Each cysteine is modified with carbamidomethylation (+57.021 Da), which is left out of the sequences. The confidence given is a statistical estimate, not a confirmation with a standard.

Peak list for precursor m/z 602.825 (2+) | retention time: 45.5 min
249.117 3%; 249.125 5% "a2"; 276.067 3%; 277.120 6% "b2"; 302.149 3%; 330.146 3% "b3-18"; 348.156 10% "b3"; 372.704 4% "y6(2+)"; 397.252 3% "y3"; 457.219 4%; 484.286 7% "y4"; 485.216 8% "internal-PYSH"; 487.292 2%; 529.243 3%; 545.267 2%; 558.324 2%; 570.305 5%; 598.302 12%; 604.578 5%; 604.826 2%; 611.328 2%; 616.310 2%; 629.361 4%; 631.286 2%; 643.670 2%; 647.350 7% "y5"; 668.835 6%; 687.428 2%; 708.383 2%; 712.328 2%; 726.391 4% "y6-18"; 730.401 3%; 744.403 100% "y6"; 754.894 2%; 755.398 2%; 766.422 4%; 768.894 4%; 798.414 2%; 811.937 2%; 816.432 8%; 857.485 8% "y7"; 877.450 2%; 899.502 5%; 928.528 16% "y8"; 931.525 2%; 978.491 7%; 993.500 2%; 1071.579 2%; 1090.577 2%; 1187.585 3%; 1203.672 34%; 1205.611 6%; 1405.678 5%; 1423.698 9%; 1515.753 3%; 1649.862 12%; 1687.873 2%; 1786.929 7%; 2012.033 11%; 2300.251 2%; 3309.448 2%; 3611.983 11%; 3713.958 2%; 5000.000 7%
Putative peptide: EFAIPYSHLK
Confidence in the match: very strong
Molecular formula: C58H85N13O15; Theoretical neutral mass: 1203.6288 Da; Intensity explained: 44%; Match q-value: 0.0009; Stretches of unproven order: E1-F2, H8-K10

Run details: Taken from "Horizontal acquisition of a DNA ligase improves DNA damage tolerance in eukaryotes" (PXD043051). Sample origin: Adineta vaga. Recorded for this sample: material: whole animal soluble protein extract. The digestion used trypsin. Source instrument: timsTOF Pro.